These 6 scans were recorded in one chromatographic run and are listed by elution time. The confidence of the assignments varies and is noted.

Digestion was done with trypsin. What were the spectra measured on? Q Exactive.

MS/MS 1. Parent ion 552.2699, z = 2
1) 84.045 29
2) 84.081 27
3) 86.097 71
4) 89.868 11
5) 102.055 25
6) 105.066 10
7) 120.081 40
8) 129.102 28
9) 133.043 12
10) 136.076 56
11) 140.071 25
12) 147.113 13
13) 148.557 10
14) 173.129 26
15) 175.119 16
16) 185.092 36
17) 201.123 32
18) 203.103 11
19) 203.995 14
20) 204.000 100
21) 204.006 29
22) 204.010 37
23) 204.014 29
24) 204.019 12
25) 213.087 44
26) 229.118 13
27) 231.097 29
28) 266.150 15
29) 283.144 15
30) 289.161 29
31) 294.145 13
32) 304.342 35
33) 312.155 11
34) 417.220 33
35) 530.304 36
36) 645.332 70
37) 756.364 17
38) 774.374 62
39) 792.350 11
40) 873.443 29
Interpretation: not identified

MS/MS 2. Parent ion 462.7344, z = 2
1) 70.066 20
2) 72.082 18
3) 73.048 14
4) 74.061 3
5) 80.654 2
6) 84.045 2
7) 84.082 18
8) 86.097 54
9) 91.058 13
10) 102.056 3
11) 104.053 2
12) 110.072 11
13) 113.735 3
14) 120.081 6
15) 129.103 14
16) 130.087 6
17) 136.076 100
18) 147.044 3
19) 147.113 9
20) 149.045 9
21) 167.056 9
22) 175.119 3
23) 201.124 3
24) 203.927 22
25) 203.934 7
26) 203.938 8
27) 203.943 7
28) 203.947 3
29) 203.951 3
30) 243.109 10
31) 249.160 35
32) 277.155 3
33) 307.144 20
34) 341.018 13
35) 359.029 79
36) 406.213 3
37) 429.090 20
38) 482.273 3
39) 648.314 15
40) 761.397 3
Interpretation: YLGNAVC[Carbamidomethyl]K (prob. 80%); or none of these (prob. 20%)
Peak annotations:
72.082: Imm-V
84.082: Imm-K-NH3
86.097: Imm-L/I
129.103: y1-H2O
130.087: y1-NH3
136.076: Imm-Y
147.113: y1
243.109: int. GNA
249.160: a2
277.155: b2
307.144: y2
406.213: y3
648.314: y6
761.397: y7

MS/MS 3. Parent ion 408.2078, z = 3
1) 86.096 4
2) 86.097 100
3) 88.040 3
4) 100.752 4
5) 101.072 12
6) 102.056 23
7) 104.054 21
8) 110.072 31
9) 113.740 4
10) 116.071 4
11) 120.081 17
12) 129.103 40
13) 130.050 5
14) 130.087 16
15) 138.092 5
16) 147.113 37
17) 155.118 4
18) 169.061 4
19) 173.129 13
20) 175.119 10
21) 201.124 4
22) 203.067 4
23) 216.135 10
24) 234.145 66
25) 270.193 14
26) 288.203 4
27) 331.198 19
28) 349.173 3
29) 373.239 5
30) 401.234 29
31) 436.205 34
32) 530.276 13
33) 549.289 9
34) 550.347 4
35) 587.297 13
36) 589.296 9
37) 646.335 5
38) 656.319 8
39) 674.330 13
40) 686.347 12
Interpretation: none found

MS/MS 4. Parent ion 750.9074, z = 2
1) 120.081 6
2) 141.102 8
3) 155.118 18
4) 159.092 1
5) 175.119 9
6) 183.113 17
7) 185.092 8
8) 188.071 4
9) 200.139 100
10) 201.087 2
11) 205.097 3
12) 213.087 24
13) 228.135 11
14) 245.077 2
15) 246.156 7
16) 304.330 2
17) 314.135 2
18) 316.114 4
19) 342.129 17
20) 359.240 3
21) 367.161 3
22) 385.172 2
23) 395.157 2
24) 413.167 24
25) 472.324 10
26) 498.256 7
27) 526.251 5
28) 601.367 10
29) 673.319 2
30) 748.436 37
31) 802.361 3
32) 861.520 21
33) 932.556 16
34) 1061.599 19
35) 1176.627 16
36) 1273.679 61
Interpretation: unknown

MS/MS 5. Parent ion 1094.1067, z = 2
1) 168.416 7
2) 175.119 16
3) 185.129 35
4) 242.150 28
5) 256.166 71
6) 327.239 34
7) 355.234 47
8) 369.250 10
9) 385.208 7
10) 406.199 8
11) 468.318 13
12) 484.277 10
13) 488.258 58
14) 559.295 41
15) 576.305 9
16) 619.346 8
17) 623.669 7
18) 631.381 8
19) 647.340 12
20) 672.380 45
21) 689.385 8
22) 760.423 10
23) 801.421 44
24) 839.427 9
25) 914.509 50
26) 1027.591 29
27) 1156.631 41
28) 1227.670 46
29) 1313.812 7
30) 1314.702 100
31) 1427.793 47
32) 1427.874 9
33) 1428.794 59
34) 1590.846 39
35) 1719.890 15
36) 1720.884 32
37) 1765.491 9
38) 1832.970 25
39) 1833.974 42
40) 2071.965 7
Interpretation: unknown

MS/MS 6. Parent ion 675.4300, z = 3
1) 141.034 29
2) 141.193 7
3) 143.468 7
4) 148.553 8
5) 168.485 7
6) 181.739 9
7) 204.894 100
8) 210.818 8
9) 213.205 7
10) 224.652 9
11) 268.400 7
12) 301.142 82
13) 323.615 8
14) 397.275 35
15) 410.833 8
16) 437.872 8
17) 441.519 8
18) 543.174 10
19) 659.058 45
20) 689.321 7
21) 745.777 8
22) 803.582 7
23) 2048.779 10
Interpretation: none found